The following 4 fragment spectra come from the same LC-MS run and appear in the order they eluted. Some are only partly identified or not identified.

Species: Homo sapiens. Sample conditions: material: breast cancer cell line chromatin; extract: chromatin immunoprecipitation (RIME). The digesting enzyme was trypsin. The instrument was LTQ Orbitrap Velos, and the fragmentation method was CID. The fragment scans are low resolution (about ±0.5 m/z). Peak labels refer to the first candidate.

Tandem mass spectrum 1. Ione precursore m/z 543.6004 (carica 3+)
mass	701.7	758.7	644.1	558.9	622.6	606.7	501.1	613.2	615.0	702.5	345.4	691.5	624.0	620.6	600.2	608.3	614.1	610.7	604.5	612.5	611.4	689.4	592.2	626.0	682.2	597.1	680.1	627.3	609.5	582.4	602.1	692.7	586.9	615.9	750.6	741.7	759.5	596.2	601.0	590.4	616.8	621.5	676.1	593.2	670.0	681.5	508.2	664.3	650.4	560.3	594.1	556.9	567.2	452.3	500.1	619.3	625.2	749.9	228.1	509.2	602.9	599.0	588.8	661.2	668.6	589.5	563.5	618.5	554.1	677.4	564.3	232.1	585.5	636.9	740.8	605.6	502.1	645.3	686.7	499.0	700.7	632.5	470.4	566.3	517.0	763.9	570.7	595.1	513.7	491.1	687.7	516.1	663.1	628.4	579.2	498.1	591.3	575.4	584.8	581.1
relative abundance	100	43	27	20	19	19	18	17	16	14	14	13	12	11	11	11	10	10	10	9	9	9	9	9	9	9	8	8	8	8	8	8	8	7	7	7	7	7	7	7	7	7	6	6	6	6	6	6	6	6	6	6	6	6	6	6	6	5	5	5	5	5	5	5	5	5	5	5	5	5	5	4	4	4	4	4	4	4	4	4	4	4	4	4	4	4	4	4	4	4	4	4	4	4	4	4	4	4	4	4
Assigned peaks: 228.1 [b2+]; 501.1 [y9++ or y4-NH3+]; 600.2 [y11++]; 620.6 [b12++]; 644.1 [y12++]; 701.7 [y13++]; 758.7 [y14++]
Ranked matches:
1. LNDSQAPKADAQQN[Deamidated]K (tentative)
2. LNDSQ[Deamidated]APKADAQQNK (doubtful)
3. LNDSQAPKADAQQ[Deamidated]NK (doubtful)
4. LNDSQAPKADAQ[Deamidated]QNK (doubtful)
The peaks do not settle the modification site.

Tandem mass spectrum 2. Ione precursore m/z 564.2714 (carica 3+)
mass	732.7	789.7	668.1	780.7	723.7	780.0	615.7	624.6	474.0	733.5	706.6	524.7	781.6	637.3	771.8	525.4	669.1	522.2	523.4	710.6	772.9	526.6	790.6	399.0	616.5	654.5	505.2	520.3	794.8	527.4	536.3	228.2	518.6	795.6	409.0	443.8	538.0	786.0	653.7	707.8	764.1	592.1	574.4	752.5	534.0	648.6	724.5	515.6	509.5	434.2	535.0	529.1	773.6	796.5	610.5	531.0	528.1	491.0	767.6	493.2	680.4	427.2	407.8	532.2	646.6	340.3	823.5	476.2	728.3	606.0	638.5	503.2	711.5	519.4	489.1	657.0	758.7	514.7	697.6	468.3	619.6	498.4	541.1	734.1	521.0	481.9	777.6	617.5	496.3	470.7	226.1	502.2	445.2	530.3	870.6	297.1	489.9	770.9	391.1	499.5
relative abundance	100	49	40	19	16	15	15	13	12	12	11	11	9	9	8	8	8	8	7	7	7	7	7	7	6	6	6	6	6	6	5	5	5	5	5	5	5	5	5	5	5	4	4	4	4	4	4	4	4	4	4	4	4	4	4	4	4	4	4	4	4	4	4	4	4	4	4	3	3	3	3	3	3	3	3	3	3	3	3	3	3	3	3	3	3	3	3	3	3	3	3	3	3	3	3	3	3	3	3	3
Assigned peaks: 228.2 [b2+]; 522.2 [y4+]; 524.7 [y9++]; 624.6 [y11++]; 637.3 [y5+]; 668.1 [y12++]; 732.7 [y13++]; 789.7 [y14++]
Ranked matches:
1. LNESQAPKADN[Deamidated]NFNK (tentative)
2. LNESQAPKADNNFN[Deamidated]K (tentative)
3. LNESQAPKADNN[Deamidated]FNK (doubtful)
The peaks do not settle the modification site.

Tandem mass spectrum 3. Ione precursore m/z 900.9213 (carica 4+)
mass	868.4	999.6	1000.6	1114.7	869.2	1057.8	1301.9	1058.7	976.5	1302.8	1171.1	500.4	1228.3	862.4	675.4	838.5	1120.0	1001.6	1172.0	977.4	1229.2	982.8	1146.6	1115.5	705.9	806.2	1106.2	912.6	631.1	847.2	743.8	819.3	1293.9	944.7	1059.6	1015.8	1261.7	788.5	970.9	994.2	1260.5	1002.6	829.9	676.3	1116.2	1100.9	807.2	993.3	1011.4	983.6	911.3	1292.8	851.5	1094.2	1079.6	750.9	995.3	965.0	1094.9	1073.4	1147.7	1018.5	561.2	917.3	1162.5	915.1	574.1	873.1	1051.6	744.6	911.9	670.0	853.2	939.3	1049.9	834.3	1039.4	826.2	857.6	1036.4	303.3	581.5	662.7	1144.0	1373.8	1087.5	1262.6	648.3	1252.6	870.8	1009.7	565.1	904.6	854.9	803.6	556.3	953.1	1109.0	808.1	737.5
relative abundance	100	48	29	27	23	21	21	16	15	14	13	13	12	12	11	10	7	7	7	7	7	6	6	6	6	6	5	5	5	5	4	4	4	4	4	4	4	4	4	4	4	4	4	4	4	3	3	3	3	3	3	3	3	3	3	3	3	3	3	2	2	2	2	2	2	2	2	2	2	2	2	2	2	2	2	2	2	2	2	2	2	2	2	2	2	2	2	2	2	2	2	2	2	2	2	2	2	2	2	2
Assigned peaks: 500.4 [y8++]; 561.2 [y4+]; 675.4 [y5+]; 676.3 [y5+ iso1]; 788.5 [y6+]; 838.5 [b15++]; 868.4 [b22+++]; 976.5 [b25+++]; 999.6 [y8+]; 1000.6 [y8+ iso1]; 1018.5 [b9+]; 1057.8 [b18++]; 1114.7 [b19++]; 1228.3 [y20++ or b21++]; 1260.5 [y10+]; 1261.7 [b11+]; 1262.6 [b11+ iso1]; 1301.9 [b22++]
Ranked matches:
1. ADAQQN[Deamidated]KFNKDQQSAFYEILNM[Oxidation]PNLNEEQR (tentative)
2. ADAQQNKFN[Deamidated]KDQQSAFYEILNM[Oxidation]PNLNEEQR (doubtful)
3. ADAQ[Deamidated]QNKFNKDQQSAFYEILNM[Oxidation]PNLNEEQR (doubtful)
4. ADAQQ[Deamidated]NKFNKDQQSAFYEILNM[Oxidation]PNLNEEQR (doubtful)
The peaks do not settle the modification site.

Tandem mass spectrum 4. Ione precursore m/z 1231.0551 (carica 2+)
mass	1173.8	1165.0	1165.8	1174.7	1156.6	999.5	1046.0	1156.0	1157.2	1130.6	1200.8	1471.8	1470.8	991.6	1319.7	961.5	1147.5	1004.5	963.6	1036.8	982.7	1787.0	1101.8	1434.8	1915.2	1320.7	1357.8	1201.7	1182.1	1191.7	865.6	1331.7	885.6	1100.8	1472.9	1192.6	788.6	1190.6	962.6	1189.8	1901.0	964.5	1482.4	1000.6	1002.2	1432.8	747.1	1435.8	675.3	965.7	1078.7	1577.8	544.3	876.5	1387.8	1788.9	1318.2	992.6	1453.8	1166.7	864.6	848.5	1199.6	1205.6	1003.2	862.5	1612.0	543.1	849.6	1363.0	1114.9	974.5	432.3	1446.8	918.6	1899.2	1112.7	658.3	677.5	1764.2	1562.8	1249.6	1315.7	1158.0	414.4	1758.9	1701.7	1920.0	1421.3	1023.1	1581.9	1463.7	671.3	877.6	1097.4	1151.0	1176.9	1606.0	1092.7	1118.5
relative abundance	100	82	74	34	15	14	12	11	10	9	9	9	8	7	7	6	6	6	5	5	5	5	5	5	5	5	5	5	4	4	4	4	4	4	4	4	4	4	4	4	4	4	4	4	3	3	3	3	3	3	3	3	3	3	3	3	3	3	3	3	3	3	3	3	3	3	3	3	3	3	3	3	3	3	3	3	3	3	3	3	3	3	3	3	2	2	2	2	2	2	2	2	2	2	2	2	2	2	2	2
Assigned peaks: no assignments
Ranked matches: no confident match